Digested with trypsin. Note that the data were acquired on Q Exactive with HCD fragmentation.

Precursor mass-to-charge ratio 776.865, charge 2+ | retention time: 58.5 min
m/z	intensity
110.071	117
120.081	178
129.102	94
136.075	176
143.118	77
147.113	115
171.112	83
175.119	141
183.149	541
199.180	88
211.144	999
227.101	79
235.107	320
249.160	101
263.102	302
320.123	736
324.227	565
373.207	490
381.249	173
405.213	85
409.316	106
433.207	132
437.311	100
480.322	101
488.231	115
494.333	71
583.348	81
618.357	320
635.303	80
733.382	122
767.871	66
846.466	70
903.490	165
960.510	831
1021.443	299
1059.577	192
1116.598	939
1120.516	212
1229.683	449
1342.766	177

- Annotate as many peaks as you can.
  y(1) (147.113), y(3) (373.207), y(4) (488.231), y(5) (635.303), y(9) (1021.443), y(10) (1120.516), b(2) (263.102), b(3) (320.123), b(4) (433.207), y(1)-H2O (129.102), a(2) (235.107), a(4) (405.213), imm F (120.081)

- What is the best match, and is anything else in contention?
  DFGLVGDDVFDPEK (very high, 99%)